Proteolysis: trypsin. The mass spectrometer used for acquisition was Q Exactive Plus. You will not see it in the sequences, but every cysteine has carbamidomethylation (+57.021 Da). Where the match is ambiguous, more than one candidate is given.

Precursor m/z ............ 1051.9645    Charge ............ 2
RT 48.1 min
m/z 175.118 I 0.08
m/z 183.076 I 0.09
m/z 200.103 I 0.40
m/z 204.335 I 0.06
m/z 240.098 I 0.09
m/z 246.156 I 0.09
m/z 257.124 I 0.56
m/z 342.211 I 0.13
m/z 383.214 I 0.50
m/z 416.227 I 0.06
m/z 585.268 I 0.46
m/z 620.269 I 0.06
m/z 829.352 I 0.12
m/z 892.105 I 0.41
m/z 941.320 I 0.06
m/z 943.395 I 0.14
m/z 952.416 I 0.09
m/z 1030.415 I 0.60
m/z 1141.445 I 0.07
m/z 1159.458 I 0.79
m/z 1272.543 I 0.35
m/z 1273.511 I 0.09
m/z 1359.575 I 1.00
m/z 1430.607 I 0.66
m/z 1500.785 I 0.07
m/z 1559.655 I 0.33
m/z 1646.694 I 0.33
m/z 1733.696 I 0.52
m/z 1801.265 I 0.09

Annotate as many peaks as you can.
175.118: y1
246.156: y2
383.214: y3
585.268: y5
1030.415: y9
1159.458: y10
1272.543: y11
1359.575: y12
1430.607: y13
1559.655: y14
1646.694: y15
952.416: y18++
200.103: b2
257.124: b3
1141.445: y10-H2O
183.076: b2-NH3
240.098: b3-NH3

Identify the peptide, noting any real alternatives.
AQGLSSEASIESNEDSDHAR
Match probability: 99%

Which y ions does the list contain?
y1, y2, y3, y5, y9, y10, y11, y12, y13, y14, y15 and y18.

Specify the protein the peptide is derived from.
Ankyrin repeat and SAM domain-containing protein 3 (Anks3, Q9CZK6), residues 358 to 377.